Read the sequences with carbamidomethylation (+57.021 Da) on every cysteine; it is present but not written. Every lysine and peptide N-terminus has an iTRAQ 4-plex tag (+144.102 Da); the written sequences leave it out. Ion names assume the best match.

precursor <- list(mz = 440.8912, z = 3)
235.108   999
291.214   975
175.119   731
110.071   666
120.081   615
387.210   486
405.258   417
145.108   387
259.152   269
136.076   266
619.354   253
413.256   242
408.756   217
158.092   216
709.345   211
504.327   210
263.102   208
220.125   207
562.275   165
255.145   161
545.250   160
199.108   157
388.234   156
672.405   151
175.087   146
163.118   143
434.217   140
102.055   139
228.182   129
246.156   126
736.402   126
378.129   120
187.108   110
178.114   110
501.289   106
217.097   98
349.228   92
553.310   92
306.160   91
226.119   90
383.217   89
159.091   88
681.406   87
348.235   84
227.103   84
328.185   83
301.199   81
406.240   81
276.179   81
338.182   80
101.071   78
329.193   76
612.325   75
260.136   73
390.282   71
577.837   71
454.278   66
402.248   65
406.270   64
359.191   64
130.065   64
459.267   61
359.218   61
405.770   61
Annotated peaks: y(1) = 175.119, y(2) = 306.160, y(3) = 434.217, y(4) = 562.275, y(5) = 709.345, b(1) = 259.152, b(2) = 387.210, b(4) = 612.325, y(1)-NH3 = 158.092, y(4)-NH3 = 545.250, a(2) = 359.218, immonium Q = 101.071, immonium F = 120.081, intact tag = 145.108
Match: NQPQFQQMR (0.99)
Precursor mass error: -0.7 ppm | Share of listed intensity explained: 30% | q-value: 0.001 | Protein match: UV excision repair protein RAD23 homolog B (Rad23b, P54728) | Residues: 281-289 | Species: Mus musculus | Residues the ladder does not order: P3-Q4

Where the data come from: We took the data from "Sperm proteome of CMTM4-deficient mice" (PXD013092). Taxon: Mus musculus. Experimental condition: material: sperm; itraq mix: Cmtm4 knockout and wild type. The digestion used trypsin. Acquired on Q Exactive.